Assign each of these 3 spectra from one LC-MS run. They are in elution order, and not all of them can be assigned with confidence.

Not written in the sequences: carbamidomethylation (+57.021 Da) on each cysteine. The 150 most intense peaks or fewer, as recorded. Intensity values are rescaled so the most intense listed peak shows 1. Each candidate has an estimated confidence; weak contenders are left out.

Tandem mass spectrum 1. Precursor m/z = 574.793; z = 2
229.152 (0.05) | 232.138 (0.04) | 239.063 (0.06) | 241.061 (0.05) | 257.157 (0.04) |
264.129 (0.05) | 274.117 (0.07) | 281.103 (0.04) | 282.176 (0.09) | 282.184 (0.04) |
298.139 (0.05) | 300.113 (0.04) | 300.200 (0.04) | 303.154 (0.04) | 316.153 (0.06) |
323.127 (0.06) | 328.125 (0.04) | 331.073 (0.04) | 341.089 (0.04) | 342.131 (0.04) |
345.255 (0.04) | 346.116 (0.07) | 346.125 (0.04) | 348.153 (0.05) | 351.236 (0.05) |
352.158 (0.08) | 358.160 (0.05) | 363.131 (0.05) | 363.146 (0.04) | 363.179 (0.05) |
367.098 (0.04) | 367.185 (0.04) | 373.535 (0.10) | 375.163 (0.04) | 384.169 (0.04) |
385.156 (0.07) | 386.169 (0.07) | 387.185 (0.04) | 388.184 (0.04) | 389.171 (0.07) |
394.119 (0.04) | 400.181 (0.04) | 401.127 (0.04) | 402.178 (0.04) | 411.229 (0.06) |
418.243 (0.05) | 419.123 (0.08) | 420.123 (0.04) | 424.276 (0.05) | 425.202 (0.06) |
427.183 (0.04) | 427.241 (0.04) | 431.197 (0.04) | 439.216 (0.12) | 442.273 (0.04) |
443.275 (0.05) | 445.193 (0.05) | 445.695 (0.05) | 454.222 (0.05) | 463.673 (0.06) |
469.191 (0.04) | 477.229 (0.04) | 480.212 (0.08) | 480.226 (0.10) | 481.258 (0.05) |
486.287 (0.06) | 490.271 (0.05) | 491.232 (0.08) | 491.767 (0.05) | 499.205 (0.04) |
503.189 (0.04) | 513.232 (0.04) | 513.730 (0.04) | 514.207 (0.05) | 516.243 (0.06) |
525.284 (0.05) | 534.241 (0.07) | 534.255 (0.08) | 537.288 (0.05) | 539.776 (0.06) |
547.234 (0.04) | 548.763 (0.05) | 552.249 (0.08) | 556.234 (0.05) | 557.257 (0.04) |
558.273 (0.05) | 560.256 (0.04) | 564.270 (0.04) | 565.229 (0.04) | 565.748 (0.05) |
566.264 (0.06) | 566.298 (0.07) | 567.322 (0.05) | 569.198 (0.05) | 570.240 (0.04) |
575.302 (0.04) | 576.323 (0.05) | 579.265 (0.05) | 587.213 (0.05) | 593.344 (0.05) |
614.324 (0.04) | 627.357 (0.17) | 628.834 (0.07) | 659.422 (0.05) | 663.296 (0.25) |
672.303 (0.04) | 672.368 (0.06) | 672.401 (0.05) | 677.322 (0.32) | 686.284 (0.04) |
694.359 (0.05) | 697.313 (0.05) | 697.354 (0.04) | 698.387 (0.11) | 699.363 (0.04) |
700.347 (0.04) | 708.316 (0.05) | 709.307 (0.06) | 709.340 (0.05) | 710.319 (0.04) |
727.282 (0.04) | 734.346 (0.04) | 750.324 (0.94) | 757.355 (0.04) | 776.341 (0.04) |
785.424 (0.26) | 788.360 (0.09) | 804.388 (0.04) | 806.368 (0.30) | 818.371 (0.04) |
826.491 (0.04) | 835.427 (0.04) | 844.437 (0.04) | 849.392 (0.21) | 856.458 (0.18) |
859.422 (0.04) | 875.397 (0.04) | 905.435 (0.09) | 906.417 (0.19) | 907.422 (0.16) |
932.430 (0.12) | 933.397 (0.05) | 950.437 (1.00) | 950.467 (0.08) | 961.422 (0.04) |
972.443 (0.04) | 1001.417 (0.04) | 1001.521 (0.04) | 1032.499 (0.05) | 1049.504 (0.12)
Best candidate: VVTVSEETER [0.95]
Modified residues: none; Formula: C47H81N13O20; Share of listed intensity explained: 28%; Backbone bonds with an ion: 6 of 9; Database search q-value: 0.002
Annotation: y8 at 950.437; y6 at 750.324; y5 at 663.296; y7 at 849.392; y8-H2O at 932.430; y9 at 1049.504; y4 at 534.255; y4-H2O at 516.243; y7++ at 425.202; b5 at 486.287; y8-NH3 at 933.397; int(VSEE) at 445.193; y9-NH3 at 1032.499; b3-H2O at 282.184; int(SEE) at 346.125

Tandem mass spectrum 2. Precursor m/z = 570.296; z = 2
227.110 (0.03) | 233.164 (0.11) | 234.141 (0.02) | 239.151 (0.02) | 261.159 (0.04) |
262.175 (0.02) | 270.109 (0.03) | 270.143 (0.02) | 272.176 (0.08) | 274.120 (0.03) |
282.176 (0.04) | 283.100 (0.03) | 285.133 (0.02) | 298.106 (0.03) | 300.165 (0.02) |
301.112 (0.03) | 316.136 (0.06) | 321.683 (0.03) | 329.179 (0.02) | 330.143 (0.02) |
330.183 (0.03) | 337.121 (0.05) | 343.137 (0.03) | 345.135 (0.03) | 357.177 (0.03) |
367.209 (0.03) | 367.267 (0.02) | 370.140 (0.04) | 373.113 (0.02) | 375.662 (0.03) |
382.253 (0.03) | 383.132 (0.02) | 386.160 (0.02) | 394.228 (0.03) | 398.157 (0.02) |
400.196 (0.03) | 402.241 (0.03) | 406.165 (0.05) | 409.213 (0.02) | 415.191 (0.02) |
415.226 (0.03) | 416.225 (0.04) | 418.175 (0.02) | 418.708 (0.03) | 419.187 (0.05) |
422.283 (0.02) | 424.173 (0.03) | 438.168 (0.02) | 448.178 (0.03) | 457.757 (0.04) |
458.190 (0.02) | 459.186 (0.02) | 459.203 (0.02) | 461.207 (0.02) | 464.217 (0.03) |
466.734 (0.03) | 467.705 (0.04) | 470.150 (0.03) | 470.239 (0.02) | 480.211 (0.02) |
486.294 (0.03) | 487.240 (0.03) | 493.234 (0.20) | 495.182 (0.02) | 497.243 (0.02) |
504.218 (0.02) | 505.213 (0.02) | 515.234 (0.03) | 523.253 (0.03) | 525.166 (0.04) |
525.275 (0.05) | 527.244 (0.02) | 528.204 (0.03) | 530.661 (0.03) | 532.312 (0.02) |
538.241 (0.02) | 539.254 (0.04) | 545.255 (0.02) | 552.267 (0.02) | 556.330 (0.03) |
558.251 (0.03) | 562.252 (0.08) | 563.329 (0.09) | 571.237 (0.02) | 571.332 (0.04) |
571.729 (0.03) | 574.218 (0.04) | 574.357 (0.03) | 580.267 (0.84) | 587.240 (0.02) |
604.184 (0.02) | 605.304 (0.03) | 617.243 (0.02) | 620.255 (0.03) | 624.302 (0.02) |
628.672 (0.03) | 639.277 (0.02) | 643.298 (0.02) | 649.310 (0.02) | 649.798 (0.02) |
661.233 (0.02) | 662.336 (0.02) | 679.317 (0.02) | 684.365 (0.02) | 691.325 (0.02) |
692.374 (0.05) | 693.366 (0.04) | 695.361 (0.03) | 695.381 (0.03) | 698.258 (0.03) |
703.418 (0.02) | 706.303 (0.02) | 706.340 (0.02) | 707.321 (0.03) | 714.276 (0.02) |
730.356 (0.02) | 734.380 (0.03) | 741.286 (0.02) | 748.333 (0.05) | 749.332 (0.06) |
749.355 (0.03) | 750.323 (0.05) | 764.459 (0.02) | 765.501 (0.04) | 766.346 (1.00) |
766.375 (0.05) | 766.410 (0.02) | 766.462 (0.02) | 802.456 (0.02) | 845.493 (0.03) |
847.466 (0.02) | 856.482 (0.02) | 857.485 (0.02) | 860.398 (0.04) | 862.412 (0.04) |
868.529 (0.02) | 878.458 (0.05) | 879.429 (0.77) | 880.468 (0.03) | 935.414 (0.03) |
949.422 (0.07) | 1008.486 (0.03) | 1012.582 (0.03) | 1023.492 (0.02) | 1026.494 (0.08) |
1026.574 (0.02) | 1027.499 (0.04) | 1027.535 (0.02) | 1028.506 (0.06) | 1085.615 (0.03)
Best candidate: LFLWSSSGSR [0.98]
Modified residues: none; Formula: C52H78N14O15; Share of listed intensity explained: 46%; Backbone bonds with an ion: 6 of 9; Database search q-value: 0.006
Annotation: y7 at 766.346; y6 at 580.267; y8 at 879.429; y5 at 493.234; a2 at 233.164; y6-H2O at 562.252; y9 at 1026.494; y7-H2O at 748.333; y9 13C at 1027.499; b2 at 261.159; y9-H2O at 1008.486; int(WS) at 274.120; b6 at 734.380; int(WSSS) at 448.178

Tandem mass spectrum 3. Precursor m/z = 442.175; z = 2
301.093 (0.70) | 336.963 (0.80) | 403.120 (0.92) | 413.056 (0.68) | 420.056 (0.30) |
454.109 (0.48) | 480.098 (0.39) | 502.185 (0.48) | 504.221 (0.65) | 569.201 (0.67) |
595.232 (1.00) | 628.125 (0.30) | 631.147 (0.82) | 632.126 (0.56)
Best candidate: GWAGCSVM(ox) [0.60]
Annotation: y5 at 569.201

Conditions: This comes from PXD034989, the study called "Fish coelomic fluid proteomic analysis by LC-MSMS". The study characterises the proteome of rainbow trout coelomic fluid and looks for proteins that explain why salmonid eggs stay viable after ovulation. Coelomic fluid from three salmonid species was compared with ovarian fluid from non-salmonid fishes. Rainbow trout coelomic fluid was also fractionated by gel filtration and anion exchange, and the fractions that preserved egg viability were analysed. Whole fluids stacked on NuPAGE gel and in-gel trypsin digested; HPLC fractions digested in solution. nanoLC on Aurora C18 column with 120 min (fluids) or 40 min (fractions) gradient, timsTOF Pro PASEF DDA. Protease for the digest: trypsin. Mass spectrometer used: timsTOF Pro.